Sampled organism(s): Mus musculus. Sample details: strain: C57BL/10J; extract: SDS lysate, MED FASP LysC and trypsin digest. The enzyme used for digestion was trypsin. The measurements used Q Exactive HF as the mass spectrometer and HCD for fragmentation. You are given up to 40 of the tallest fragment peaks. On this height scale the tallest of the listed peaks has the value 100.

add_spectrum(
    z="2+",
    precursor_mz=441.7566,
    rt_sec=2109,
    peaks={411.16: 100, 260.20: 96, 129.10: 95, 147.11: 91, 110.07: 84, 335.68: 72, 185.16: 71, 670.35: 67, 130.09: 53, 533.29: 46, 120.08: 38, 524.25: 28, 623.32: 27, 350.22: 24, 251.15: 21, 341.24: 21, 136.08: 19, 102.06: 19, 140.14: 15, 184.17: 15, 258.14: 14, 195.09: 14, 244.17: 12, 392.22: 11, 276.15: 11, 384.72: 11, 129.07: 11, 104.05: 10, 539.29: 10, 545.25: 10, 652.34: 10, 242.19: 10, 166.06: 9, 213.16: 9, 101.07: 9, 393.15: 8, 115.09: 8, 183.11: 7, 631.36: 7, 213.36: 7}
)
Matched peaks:
y1: 147.11
y2: 260.20
y5: 533.29
y6: 670.35
y6 2+: 335.68
y7 2+: 392.22
b2: 213.16
b3: 350.22
b6: 623.32
y1-H2O: 129.10
y1-NH3: 130.09
y2-H2O: 242.19
y5-H2O 2+: 258.14
y6-H2O: 652.34
a2: 185.16
int HG: 195.09
int IH: 251.15
int HGTD: 411.16
imm. H: 110.07
Best hit: VIHGTDLK
Match confidence: very high, 98%
PTMs: none
Formula: C39H67N11O12
Monoisotopic mass: 881.4971 Da
Error: +1.8 ppm
Intensity explained: 76%
Bond coverage: 5 of 7
Protein match: Sodium/potassium-transporting ATPase subunit alpha-3 (Atp1a3, Q6PIC6)
Position in protein: 654-661
Organism: Mus musculus
Neutral mass: 881.499 Da
Cleavage: one end was not made by the enzyme